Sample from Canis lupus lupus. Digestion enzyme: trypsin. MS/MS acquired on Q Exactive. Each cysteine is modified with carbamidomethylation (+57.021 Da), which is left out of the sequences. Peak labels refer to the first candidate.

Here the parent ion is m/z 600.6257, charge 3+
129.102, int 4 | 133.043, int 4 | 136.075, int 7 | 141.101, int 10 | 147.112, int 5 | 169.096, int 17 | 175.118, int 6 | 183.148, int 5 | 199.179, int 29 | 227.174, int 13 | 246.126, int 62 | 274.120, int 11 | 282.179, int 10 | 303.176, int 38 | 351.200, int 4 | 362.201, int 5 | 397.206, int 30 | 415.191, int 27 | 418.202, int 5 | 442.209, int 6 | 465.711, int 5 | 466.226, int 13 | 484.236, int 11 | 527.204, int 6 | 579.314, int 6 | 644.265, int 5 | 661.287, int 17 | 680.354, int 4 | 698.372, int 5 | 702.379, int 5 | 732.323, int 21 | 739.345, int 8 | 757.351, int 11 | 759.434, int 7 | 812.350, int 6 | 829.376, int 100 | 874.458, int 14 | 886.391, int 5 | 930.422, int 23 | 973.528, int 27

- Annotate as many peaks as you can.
  133.043 -> a1; 141.101 -> PA-CO internal; 169.096 -> PA internal; 175.118 -> y1; 246.126 -> a2; 274.120 -> b2; 282.179 -> IPA internal; 303.176 -> y2; 397.206 -> PALD internal; 415.191 -> y7++; 418.202 -> y3; 442.209 -> b4; 465.711 -> y8++; 484.236 -> PALDS internal; 527.204 -> PANED internal; 644.265 -> y5-NH3; 661.287 -> y5; 732.323 -> y6; 739.345 -> b7-H2O; 757.351 -> b7; 812.350 -> y7-NH3; 829.376 -> y7; 930.422 -> y8

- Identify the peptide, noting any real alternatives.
  CIPALDSITPANEDQR
ID confidence: near certain, 99%

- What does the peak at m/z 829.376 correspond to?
  m/z 829.376: y7, the last 7 residues (PANEDQR), charge 1+.

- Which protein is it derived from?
  60 kDa heat shock protein, mitochondrial (HspD1, A0A9E7V458), residues 447 to 462.

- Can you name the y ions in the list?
  y1, y2, y3, y5, y6, y7 and y8.

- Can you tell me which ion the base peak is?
  m/z 829.376 = y7; the last 7 residues (PANEDQR), charge 1+.